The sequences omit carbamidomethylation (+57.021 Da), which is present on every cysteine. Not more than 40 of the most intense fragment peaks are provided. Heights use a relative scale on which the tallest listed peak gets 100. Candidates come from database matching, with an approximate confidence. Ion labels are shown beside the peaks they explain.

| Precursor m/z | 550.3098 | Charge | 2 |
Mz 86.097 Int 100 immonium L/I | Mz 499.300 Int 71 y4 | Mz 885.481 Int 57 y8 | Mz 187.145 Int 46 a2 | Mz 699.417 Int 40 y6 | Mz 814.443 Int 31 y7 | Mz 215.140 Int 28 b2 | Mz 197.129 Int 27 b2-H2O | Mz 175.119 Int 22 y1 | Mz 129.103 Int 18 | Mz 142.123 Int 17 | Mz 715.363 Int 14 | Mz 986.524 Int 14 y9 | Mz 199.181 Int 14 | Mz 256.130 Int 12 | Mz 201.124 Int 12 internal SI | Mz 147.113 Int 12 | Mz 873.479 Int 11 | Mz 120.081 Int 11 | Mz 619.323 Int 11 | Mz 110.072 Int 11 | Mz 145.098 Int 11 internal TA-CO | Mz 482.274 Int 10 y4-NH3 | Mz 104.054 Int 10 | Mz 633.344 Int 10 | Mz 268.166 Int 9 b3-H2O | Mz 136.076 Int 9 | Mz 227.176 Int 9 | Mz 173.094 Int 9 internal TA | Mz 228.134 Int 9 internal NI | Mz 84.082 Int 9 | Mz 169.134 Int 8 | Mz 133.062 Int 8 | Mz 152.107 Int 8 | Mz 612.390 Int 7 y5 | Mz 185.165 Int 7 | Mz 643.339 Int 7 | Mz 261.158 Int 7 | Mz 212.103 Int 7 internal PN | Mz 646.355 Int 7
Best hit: LTADSIPNIR
ID confidence: 0.99
Modifications: none
Formula: C47H82N14O16
Calculated monoisotopic mass: 1098.6033 Da
Mass error: +1.6 ppm
Matched intensity: 69%
Bond coverage: 7 of 9
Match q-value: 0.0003
Source protein: Protein phosphatase PP2A regulatory subunit A (SMACR_01919, A0A8S8ZHQ9)
Species: Sordaria macrospora

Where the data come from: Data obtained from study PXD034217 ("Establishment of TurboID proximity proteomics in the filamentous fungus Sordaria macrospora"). The origin of the sample is Sordaria macrospora. The study establishes TurboID-based proximity labeling (BioID) in the filamentous fungus Sordaria macrospora, using the STRIPAK complex interactor SCI1 as bait. Four biological replicates of a deletion strain complemented with SCI1-TurboID and four of a control strain expressing free TurboID were biotin-boosted, and biotinylated proteins were affinity-enriched and quantified label-free. The sample: material: mycelium; medium: Sordaria Westergaard's medium with 50 nM biotin and 40 mg/L arginine; time: 4 days growth; treatment: biotin boost 10 µM, 30 min; extract: biotin affinity purification (Strep-Tactin). Enzyme used for proteolysis: trypsin. The peptides were measured on Q Exactive HF. Processing: isotope clusters collapsed and converted to charge 1; other peaks left as measured.